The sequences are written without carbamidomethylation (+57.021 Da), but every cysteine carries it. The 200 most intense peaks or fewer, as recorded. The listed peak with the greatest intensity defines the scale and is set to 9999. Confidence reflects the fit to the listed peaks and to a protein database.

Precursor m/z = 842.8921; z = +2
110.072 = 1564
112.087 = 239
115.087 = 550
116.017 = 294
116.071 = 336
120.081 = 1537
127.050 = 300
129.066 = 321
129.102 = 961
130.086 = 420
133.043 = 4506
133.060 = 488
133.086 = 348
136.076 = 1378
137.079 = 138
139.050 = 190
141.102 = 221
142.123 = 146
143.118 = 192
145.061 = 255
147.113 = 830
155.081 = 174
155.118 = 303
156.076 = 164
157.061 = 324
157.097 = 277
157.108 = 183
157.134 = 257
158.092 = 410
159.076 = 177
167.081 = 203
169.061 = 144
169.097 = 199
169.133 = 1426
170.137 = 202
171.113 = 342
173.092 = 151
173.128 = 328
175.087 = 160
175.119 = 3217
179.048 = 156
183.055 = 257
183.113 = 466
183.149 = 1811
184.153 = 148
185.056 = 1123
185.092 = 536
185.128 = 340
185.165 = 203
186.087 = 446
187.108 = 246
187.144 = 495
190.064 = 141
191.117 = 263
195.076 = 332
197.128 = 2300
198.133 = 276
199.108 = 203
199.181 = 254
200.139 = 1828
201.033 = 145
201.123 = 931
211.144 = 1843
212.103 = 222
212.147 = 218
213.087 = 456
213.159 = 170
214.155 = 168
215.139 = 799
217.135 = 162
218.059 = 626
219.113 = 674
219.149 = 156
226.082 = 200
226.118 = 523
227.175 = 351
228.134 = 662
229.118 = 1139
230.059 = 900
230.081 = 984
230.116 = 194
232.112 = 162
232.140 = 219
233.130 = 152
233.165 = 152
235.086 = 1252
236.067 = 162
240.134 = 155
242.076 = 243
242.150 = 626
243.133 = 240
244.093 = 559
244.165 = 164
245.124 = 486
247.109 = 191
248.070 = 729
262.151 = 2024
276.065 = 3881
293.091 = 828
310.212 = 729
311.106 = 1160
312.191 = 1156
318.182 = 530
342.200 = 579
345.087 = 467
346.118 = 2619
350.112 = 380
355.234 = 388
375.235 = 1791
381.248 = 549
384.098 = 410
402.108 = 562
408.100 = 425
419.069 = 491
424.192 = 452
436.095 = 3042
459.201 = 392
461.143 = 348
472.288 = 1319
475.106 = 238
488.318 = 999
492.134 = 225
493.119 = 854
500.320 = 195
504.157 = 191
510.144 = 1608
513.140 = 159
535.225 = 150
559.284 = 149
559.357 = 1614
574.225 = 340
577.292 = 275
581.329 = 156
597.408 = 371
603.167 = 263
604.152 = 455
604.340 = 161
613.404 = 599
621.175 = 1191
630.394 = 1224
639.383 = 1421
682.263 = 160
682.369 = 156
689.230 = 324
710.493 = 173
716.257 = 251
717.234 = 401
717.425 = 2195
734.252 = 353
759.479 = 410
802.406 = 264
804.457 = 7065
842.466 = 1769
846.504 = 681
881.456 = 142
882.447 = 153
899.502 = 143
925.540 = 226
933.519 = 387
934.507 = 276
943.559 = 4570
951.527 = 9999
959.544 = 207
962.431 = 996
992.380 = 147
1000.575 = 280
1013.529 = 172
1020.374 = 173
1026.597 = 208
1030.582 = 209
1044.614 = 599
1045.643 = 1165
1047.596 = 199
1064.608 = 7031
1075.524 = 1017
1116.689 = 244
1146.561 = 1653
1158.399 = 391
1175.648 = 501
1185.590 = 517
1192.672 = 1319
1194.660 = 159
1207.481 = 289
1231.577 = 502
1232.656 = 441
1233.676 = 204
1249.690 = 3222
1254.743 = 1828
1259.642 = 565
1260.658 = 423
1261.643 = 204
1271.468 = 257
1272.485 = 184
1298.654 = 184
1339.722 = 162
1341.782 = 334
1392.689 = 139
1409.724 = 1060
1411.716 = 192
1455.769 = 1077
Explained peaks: 112.087 [immonium R-17] | 120.081 [immonium F] | 133.043 [a1] | 157.108 [y1-18] | 157.134 [internal AL-28] | 158.092 [y1-17] | 159.076 [internal SA] | 173.128 [internal LS-28] | 175.119 [y1] | 183.113 [internal LS-18] | 185.128 [internal AL] | 186.087 [internal GQ] | 190.064 [internal CG-28] | 199.181 [internal LL-28] | 201.123 [internal LS] | 212.103 [internal SAA-18] | 214.155 [internal QL-28] | 218.059 [internal CG] | 227.175 [internal LL] | 230.116 [internal SAA] | 242.150 [internal QL] | 245.124 [y2-17] | 248.070 [a2] | 262.151 [y2] | 276.065 [b2] | 346.118 [internal CGQ] | 375.235 [y3] | 408.100 [a3] | 436.095 [b3] | 459.201 [internal CGQL] | 461.143 [internal DCGQ] | 475.106 [b4-18] | 488.318 [y4] | 493.119 [b4] | 559.357 [y5] | 603.167 [b5-18] | 604.152 [b5-17] | 621.175 [b5] | 630.394 [y6] | 717.234 [b6-17] | 717.425 [y7] | 804.457 [y8] | 933.519 [y9-18] | 934.507 [y9-17] | 951.527 [y9] | 1064.608 [y10] | 1175.648 [y11-17] | 1192.672 [y11] | 1232.656 [y12-17] | 1249.690 [y12] | 1392.689 [y13-17] | 1409.724 [y13]
Rank 1: CDCGQLFSSAALLSR [99%]
Molecular formula: C69H113N21O24S2
Theoretical neutral mass: 1683.7709 Da
Mass error: -0.7 ppm
Cleavages seen: 13 of 14
Residues whose order the peaks leave open: C1-D2

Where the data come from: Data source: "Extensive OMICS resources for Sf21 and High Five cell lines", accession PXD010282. Species in the dataset: Spodoptera frugiperda and Trichoplusia ni. Recorded for this sample: strain: Sf21; material: cells; extract: tryptic peptides, high pH reversed-phase prefractionated; method: MaxQuant Andromeda peak list, HCD FTMS. Protein digestion was performed with trypsin. Where isotope peaks gave a fragment's charge, it was converted to its singly charged m/z.